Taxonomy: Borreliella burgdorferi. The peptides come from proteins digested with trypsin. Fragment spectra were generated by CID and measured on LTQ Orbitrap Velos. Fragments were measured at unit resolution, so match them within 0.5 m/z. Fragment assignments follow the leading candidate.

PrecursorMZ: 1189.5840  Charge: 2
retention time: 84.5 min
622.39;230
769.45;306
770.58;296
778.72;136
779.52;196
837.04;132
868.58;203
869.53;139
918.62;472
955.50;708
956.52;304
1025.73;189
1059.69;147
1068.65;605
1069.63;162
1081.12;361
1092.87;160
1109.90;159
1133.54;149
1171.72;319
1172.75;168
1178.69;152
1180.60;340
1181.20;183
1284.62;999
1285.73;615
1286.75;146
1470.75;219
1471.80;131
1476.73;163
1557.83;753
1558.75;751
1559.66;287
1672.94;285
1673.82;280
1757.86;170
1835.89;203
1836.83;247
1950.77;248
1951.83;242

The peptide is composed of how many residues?
21 residues.

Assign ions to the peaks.
622.39 y5, 769.45 y6, 868.58 y7, 955.50 y8, 1068.65 y9, 1284.62 y11, 1470.75 y13, 1557.83 y14, 779.52 y14^2, 1672.94 y15, 837.04 y15^2, 1835.89 y16, 918.62 y16^2, 1025.73 y18^2, 1180.60 precursor-H2O^2, 869.53 y7 M+1, 956.52 y8 M+1, 1069.63 y9 M+1, 1285.73 y11 M+1, 1471.80 y13 M+1, 1558.75 y14 M+1, 1673.82 y15 M+1, 1836.83 y16 M+1

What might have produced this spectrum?
ISQVDYDSSVSELSVFFKDGR - secure

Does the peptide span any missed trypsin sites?
1 (after K18).

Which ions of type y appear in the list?
y5, y6, y7, y8, y9, y11, y13, y14, y15, y16 and y18.